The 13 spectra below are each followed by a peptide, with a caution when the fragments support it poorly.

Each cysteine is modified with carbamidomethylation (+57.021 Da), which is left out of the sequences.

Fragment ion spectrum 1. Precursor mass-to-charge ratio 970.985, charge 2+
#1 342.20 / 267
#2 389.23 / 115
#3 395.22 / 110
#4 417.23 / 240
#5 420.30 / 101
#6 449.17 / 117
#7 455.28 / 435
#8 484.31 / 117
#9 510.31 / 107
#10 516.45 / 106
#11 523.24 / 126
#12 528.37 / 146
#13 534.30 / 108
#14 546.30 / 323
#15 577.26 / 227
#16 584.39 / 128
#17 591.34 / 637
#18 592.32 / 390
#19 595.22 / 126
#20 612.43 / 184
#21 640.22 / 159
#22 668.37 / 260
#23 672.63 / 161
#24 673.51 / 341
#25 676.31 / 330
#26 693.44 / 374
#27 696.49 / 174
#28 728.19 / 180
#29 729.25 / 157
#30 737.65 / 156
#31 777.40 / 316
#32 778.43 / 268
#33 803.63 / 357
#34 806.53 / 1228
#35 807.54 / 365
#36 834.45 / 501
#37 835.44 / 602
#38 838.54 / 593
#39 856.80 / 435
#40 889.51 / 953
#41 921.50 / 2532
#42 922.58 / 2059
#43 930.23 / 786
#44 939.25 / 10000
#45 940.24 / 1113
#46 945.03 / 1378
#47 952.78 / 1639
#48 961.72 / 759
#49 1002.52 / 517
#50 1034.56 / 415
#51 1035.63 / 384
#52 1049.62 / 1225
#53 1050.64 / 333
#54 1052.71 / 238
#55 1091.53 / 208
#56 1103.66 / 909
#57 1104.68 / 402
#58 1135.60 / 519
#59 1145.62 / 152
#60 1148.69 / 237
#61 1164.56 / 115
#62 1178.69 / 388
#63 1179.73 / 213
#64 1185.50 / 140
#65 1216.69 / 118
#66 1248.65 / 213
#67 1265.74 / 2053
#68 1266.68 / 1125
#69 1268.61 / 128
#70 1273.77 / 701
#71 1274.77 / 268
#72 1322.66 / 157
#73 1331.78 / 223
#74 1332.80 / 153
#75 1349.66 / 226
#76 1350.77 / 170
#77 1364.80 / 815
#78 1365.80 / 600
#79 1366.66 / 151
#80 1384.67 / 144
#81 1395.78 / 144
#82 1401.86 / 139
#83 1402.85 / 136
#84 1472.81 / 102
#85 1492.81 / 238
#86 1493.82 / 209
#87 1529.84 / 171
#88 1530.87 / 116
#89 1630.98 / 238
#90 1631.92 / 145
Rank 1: STM(+15.99)LQVSEKDLFELER, near certain
Elemental formula: C83H137N21O30S
Bond coverage: 11 of 15
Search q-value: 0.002
Taxon: Saccharomyces cerevisiae
Peak identities: y3 +LER 417.23, y4 +E 546.30, y5 +F 693.44, y6 +L 806.53, y7 +D 921.50, y8 +K 1049.62, y9 +E 1178.69, y10 +S 1265.74, y11 +V 1364.80, y12 +Q 1492.81, y13^2 +L 803.63, b5 577.26, b10 1135.60, b12 +LF 1395.78, b9-H2O 1002.52, y6+i 807.54, y8+i 1050.64, y9+i 1179.73, y10+i 1266.68, y11+i 1365.80, y12+i 1493.82

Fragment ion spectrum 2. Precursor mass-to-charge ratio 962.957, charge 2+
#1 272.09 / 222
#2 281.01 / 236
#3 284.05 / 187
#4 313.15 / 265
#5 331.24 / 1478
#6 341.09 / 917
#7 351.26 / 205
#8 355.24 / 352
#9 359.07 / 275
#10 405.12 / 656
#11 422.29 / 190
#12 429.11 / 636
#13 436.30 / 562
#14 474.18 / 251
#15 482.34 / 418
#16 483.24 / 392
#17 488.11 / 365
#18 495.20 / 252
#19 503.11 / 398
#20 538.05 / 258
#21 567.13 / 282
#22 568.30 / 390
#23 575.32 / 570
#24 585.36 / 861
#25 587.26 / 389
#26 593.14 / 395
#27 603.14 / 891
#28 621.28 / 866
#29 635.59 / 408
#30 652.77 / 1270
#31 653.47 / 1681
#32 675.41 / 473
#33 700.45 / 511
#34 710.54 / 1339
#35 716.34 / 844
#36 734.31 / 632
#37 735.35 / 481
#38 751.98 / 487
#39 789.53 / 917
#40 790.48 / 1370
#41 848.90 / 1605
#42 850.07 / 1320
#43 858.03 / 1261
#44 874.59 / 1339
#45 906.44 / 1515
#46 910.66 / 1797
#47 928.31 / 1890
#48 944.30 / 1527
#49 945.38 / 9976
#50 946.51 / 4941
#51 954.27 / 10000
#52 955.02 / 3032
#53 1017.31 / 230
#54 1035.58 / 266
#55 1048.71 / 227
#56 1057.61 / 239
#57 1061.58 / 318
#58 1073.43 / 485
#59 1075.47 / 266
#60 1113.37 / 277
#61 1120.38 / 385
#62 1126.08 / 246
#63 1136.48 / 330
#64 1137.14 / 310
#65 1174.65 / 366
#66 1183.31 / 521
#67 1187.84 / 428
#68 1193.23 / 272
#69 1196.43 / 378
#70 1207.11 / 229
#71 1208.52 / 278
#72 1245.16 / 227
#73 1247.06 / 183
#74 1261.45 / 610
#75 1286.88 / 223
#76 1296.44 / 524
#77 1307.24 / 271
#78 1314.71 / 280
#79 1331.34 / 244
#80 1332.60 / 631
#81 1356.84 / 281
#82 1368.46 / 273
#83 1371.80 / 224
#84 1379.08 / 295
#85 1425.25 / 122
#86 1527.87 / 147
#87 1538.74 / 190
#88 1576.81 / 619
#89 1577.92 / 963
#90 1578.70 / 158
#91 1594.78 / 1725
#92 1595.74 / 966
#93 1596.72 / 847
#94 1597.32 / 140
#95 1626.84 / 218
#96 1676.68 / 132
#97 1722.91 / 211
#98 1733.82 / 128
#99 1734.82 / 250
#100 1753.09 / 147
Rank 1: ESCEDILDLKEFDRR, near certain
Elemental formula: C80H129N23O30S
Bond coverage: 7 of 14
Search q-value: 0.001
Taxon: Saccharomyces cerevisiae
Peak identities: y2 +RR 331.24, y7^2 482.34, y10^2 +ILD 652.77, y11^2 +D 710.54, b5 621.28, b6 +I 734.31, b9 +LDL 1075.47, b11 +KE 1332.60, b13 +FD 1594.78, y4-H2O 575.32, y8-NH3 1061.58, y9-NH3 1174.65, y10-H2O 1286.88, b3-H2O 359.07, b4-H2O 488.11, b5-H2O 603.14, b6-H2O 716.34, b8-H2O 944.30, b9-H2O 1057.61, b11-H2O 1314.71, b13-H2O 1576.81, b14-NH3 1733.82, a14 1722.91, parent-H2O^2 954.27, b13+i 1595.74

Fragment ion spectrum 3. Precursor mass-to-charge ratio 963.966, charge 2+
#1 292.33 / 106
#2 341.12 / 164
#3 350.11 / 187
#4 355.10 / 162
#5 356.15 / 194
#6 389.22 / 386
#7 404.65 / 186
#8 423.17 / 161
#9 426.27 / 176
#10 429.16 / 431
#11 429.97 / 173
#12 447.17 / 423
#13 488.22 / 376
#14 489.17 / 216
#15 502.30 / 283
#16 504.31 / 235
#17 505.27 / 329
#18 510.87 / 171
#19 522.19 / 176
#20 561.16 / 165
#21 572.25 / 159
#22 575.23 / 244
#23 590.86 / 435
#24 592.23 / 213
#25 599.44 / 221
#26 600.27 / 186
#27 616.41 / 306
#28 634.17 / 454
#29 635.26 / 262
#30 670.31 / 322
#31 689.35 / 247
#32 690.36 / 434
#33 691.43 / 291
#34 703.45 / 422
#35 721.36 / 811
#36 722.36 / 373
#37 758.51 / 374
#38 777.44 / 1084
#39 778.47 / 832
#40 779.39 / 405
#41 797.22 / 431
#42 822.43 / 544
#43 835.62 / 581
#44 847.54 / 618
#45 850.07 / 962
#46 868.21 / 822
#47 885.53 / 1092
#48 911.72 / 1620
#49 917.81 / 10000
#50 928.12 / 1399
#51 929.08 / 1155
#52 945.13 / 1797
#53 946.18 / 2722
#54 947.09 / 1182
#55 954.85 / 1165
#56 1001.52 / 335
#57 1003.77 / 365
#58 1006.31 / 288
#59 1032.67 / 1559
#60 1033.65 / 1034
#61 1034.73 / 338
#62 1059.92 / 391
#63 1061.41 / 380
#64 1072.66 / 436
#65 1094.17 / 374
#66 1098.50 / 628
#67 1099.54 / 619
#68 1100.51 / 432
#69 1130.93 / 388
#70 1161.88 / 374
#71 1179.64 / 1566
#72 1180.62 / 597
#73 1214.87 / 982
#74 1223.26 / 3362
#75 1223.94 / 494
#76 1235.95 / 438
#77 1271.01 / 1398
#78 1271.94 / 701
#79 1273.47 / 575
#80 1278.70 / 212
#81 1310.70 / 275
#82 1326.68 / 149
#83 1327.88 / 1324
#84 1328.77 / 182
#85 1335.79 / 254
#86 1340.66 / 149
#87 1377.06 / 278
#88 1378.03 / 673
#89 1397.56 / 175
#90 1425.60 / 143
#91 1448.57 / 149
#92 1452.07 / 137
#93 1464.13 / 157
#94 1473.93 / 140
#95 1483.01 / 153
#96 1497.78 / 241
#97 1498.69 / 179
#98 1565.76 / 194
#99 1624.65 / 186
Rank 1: IFQFVSKCMSFYQNK, likely
Peak identities: y7 917.81, parent-H2O^2 954.85

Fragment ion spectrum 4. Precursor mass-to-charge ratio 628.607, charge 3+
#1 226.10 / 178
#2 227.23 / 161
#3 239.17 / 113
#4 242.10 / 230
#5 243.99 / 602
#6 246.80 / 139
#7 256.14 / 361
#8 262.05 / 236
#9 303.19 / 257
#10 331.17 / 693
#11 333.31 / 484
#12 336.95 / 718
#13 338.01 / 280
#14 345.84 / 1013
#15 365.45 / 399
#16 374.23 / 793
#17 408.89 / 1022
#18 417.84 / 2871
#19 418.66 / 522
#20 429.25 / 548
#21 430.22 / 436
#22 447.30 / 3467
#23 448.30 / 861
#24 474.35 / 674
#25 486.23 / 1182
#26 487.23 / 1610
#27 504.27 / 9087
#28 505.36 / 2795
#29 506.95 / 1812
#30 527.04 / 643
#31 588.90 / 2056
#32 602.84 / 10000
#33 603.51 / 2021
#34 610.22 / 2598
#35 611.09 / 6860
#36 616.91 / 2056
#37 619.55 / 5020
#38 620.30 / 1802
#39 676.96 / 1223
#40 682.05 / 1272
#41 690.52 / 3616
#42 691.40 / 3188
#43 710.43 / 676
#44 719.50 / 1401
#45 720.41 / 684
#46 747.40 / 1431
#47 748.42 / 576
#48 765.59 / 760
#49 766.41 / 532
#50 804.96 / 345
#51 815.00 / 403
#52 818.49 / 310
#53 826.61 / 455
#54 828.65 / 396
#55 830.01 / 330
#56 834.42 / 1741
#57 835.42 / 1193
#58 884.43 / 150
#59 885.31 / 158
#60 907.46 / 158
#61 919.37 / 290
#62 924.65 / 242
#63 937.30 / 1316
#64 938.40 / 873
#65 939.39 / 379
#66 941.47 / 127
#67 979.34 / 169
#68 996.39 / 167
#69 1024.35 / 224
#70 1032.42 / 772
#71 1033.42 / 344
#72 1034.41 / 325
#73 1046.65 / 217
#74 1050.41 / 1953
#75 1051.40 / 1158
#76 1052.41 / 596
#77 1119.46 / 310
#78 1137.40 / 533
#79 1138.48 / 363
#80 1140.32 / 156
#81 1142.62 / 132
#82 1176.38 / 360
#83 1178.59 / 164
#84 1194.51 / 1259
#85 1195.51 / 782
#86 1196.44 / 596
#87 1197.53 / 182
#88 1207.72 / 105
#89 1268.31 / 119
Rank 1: NEEEDGYNMSDPISKR, very likely
Elemental formula: C76H118N22O32S
Bond coverage: 2 of 15
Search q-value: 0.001
Taxon: Saccharomyces cerevisiae
Peak identities: y2 +KR 303.19, b2 +NE 243.99, y4-NH3 486.23

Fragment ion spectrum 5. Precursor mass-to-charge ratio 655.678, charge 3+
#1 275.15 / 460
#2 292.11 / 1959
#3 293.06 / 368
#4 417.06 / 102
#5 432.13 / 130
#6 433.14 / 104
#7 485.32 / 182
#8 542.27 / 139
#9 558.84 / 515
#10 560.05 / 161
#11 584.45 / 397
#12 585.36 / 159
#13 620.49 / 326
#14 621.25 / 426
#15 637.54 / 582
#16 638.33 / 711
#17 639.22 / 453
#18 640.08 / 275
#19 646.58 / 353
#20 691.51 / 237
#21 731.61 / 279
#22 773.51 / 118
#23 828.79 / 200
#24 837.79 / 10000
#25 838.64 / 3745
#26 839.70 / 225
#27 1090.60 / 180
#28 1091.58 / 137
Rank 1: YQPDGVVVHRDDPALVGK, toss-up
Peak identities: y6 584.45, y16^2 837.79, y16^3 558.84, b2 +YQ 292.11, b12^2 691.51, b2-NH3 275.15, y6+i 585.36

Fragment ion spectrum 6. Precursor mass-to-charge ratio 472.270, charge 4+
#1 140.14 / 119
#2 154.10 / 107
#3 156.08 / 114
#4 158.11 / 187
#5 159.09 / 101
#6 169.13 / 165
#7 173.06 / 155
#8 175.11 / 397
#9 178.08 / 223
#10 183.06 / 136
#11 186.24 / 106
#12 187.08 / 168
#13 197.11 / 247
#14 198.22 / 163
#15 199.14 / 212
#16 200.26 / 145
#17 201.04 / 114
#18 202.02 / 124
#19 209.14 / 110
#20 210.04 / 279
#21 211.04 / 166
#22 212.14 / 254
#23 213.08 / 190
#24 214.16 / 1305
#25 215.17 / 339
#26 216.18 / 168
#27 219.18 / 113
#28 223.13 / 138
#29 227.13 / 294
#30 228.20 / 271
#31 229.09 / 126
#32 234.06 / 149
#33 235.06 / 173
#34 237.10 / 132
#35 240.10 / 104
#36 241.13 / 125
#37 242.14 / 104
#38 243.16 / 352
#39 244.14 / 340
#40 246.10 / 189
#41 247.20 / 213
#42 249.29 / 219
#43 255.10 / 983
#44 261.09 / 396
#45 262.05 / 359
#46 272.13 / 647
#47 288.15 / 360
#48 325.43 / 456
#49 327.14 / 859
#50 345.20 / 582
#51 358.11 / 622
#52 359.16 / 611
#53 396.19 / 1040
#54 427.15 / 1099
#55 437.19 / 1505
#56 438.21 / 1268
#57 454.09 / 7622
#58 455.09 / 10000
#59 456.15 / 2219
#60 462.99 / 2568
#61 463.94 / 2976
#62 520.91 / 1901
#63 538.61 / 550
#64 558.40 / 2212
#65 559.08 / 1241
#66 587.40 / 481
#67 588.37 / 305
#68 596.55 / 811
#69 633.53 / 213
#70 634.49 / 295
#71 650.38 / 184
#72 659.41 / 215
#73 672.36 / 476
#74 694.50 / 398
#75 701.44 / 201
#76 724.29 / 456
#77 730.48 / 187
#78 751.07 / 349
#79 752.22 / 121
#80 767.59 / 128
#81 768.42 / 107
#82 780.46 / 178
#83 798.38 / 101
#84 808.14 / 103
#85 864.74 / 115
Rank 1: VVLATNIAETSLTIDGIR, very likely
Elemental formula: C82H144N22O28
Bond coverage: 4 of 17
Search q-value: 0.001
Taxon: Saccharomyces cerevisiae
Peak identities: y1 +R 175.11, y2 +I 288.15, y3 +G 345.20, b2 +VV 199.14, y3-H2O 327.14, b7-NH3 694.50

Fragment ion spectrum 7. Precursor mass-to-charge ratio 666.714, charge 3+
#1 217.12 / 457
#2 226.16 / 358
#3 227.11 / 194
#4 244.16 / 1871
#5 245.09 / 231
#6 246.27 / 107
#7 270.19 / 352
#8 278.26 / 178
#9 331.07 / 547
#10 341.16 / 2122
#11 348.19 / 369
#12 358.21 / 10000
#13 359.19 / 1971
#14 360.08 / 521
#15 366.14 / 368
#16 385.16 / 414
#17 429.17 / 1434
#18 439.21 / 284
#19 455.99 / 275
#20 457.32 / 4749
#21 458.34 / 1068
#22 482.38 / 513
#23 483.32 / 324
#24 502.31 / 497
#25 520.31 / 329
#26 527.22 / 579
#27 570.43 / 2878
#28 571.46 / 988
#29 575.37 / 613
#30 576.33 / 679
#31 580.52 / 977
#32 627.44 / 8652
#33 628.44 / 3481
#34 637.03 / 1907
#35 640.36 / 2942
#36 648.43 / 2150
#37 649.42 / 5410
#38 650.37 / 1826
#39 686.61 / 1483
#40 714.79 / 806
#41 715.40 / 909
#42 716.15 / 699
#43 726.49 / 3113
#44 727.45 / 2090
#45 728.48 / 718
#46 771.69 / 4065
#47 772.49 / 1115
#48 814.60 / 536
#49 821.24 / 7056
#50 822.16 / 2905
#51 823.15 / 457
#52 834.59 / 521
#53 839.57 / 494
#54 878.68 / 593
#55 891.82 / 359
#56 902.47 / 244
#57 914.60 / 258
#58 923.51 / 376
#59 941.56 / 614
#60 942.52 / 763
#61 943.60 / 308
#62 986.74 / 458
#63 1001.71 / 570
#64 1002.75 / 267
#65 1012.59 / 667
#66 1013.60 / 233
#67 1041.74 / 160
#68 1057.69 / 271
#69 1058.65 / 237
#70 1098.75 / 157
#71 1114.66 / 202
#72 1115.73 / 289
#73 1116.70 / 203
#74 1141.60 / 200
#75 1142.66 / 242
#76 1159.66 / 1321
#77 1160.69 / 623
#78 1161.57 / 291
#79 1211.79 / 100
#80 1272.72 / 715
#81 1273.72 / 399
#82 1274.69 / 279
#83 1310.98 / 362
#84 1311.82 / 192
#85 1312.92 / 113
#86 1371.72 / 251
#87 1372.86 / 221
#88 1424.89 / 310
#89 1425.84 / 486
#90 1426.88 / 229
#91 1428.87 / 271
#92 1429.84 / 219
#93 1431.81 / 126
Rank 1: SENPVLSTIAFLVGLVNPK, near certain
Elemental formula: C92H152N22O27
Bond coverage: 13 of 18
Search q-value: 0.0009
Taxon: Saccharomyces cerevisiae
Peak identities: y2 +PK 244.16, y3 +N 358.21, y4 +V 457.32, y5 +L 570.43, y6 +G 627.44, y7 +V 726.49, y8 +L 839.57, y9 +F 986.74, y10 +A 1057.69, y16^2 834.59, y17^2 +N 891.82, b2 +SE 217.12, b3 +N 331.07, b5 +PV 527.22, b6 +L 640.36, b9 +STI 941.56, b10 +A 1012.59, b11 +F 1159.66, b11^2 580.52, b12 +L 1272.72, b12^2 637.03, b13 +V 1371.72, b13^2 686.61, b14 +G 1428.87, b14^2 714.79, b15^2 +L 771.69, b16^2 +V 821.24, y2-H2O 226.16, y3-NH3 341.16, b9-H2O 923.51, b11-NH3 1142.66, y3+i 359.19, y4+i 458.34, y5+i 571.46, y6+i 628.44, b10+i 1013.60, b11+i 1160.69, b12+i 1273.72, b13+i 1372.86, b14+i 1429.84

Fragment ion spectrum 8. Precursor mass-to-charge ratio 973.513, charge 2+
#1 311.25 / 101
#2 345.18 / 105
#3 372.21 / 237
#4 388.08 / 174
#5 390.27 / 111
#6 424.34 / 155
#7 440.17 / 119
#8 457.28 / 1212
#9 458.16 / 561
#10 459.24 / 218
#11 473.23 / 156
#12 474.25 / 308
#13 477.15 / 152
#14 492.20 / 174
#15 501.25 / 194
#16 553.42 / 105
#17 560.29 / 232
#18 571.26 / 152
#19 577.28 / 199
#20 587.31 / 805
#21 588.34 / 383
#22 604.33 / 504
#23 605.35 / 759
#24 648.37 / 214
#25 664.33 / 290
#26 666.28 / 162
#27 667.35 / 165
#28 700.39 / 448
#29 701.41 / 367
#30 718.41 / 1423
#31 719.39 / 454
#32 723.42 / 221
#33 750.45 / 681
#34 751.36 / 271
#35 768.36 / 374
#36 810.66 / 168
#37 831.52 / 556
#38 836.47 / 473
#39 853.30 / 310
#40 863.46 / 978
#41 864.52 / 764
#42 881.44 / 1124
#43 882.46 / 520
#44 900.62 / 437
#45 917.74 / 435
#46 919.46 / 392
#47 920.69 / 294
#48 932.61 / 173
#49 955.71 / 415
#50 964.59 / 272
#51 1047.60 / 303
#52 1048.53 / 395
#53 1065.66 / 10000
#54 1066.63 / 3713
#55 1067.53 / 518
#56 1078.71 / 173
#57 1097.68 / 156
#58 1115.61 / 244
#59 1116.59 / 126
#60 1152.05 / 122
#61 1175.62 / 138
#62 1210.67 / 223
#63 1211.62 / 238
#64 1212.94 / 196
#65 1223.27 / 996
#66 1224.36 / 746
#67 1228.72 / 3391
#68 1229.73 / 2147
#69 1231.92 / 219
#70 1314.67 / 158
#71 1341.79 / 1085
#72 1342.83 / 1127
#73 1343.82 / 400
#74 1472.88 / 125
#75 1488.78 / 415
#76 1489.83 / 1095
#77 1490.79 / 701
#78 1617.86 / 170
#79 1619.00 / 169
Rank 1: LSQEFLYPHLNFPNVK, near certain
Elemental formula: C93H136N22O24
Bond coverage: 7 of 15
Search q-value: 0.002
Taxon: Saccharomyces cerevisiae
Peak identities: y4 457.28, y5 +F 604.33, y7 +LN 831.52, y9 +PH 1065.66, y10 +Y 1228.72, y11 +L 1341.79, y12 +F 1488.78, b5 605.35, b7 +LY 881.44, b9 +PH 1115.61, b11 +LN 1342.83, b12 +F 1489.83, y9-H2O 1047.60, y9-NH3 1048.53, b3-H2O 311.25, b5-H2O 587.31, b7-H2O 863.46, y6 or b6 718.41, parent-H2O^2 964.59, b7+i 882.46, y9+i 1066.63, b9+i 1116.59, y10+i 1229.73, b11+i 1343.82, b12+i 1490.79

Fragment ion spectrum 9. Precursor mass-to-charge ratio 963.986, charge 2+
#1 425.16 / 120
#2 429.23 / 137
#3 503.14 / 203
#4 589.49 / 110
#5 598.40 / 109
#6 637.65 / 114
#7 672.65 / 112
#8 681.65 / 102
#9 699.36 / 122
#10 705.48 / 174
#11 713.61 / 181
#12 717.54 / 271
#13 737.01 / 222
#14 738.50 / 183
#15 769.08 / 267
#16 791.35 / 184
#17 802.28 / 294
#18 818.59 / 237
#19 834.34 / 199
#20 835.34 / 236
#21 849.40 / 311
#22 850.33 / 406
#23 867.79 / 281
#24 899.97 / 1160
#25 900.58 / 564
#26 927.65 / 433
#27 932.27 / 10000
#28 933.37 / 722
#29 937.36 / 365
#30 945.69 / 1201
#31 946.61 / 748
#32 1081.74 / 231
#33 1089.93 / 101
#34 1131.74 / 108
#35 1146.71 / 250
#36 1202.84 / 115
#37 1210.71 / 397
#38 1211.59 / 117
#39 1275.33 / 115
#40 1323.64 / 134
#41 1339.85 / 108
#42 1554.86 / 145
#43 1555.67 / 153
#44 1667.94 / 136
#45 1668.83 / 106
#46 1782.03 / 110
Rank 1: RLPM(+15.99)TM(+15.99)FTAEQSELLK, very likely
Elemental formula: C83H139N21O27S2
Bond coverage: 3 of 15
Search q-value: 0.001
Taxon: Saccharomyces cerevisiae
Peak identities: y5 589.49, y6 +Q 717.54, b9 1081.74, b10 +E 1210.71, y8-NH3 900.58, b10+i 1211.59

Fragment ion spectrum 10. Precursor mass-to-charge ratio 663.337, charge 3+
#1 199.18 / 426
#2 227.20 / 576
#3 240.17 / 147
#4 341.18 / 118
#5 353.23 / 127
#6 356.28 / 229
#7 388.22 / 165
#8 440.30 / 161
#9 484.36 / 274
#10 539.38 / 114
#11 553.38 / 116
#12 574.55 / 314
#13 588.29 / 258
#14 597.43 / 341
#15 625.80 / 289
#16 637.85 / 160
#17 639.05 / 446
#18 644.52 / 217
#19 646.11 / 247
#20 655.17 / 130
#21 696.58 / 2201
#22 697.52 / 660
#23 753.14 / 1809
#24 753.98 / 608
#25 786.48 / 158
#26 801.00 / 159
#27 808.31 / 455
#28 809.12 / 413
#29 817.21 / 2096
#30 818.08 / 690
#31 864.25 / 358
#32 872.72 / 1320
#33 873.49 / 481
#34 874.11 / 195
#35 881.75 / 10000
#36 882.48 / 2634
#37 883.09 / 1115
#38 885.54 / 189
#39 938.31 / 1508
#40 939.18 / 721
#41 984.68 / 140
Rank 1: ILEQIDENWSKEDLQK, near certain
Elemental formula: C87H138N22O31
Bond coverage: 7 of 15
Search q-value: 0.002
Taxon: Saccharomyces cerevisiae
Peak identities: y9^2 574.55, y10^2 +E 639.05, y11^2 +D 696.58, y12^2 +I 753.14, y13^2 +Q 817.21, y14^2 +E 881.75, y14^3 588.29, y15^2 +L 938.31, y15^3 625.80, b2 +IL 227.20, b3 +E 356.28, b4 +Q 484.36, b5 +I 597.43, y14-H2O^2 872.72, a2 199.18

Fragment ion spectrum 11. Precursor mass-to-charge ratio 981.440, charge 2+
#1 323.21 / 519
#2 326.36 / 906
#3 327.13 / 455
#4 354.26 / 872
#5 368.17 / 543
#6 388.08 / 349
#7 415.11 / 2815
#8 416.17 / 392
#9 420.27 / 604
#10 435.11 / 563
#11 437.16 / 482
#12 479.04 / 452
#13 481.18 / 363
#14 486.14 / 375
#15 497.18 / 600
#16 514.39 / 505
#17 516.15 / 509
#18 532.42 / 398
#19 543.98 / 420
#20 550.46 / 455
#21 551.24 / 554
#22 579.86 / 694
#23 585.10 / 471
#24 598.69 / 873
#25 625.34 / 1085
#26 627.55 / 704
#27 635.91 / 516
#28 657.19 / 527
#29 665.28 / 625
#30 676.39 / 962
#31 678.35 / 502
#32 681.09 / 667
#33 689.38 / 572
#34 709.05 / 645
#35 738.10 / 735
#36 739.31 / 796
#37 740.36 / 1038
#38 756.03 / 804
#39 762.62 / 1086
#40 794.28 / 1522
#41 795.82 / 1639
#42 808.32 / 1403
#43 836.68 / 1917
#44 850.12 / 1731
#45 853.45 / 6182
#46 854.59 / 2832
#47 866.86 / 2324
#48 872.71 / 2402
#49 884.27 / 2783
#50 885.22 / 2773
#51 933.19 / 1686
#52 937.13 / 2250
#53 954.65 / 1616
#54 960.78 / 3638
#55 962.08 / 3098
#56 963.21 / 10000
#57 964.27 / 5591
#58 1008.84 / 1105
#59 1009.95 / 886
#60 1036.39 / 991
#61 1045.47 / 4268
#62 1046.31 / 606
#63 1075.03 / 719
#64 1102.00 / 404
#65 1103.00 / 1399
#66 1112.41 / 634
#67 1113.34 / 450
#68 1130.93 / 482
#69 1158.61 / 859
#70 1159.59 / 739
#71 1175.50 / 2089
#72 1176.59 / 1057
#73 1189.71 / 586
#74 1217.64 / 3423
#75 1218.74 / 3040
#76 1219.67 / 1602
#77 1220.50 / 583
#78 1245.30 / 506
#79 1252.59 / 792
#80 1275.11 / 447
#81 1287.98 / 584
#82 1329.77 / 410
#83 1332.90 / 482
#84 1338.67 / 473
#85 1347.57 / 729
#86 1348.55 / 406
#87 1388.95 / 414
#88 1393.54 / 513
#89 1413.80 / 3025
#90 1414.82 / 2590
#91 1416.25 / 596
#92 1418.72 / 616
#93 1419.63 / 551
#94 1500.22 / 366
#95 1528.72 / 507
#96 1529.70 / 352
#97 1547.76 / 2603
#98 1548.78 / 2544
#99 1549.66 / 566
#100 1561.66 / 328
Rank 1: unassigned

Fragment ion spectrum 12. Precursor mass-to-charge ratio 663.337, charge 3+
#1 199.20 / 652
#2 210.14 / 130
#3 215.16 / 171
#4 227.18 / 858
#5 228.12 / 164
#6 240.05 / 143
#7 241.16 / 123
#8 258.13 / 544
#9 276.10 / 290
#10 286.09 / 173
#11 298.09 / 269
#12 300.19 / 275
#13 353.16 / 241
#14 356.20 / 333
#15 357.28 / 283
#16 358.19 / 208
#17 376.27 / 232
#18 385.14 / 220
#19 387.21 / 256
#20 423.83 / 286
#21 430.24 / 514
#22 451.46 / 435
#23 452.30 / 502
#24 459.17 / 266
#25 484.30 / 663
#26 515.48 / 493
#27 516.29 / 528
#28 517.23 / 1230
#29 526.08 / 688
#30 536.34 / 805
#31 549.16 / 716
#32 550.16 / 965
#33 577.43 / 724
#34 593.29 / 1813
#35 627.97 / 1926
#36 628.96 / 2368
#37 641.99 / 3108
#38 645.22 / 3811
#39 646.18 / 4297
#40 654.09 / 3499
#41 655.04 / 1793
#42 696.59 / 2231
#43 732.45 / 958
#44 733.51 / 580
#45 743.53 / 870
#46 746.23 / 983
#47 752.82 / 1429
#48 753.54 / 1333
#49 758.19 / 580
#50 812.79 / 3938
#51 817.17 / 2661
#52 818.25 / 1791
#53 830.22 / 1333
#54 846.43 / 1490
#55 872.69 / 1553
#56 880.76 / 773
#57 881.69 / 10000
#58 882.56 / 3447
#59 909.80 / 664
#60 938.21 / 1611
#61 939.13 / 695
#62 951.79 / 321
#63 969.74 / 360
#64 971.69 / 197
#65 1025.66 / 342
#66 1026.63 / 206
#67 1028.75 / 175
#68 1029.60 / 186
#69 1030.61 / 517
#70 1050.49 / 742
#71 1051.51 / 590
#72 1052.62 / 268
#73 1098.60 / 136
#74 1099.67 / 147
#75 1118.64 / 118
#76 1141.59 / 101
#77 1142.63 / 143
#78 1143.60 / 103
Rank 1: ILEQIDENWSKEDLQK, very likely
Elemental formula: C87H138N22O31
Bond coverage: 8 of 15
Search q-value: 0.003
Taxon: Saccharomyces cerevisiae
Peak identities: y8^2 517.23, y11^2 +DEN 696.59, y12^2 +I 752.82, y13^2 +Q 817.17, y14^2 +E 881.69, y15^2 +L 938.21, b2 +IL 227.18, b3 +E 356.20, b4 +Q 484.30, b9 1141.59, b12^2 +SKE 743.53, y2-NH3 258.13, y14-H2O^2 872.69, a2 199.20

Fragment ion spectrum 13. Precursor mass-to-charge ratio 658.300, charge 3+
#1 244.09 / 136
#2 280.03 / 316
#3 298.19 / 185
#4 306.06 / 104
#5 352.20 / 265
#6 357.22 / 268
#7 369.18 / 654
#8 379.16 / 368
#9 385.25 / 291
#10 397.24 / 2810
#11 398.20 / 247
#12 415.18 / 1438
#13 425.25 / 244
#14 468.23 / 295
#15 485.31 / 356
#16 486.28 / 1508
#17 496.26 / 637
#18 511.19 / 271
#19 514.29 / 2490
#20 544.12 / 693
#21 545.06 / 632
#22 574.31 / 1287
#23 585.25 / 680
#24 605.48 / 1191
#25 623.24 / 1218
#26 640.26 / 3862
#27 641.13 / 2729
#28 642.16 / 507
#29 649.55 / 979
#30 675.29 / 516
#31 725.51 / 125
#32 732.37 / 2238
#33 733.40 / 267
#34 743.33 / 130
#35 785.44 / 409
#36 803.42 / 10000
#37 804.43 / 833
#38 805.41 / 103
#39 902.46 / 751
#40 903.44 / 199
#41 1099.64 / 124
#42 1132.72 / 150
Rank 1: no reliable match

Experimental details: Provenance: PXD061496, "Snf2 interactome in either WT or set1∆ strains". Material from Saccharomyces cerevisiae was analysed. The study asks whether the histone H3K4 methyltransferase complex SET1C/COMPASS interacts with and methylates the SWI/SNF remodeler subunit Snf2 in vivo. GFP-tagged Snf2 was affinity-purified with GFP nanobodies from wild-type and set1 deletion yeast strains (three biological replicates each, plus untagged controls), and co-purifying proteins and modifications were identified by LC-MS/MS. Proteolytic enzyme: trypsin. Spectra from Orbitrap Fusion. Fragment tolerance: 0.5 m/z.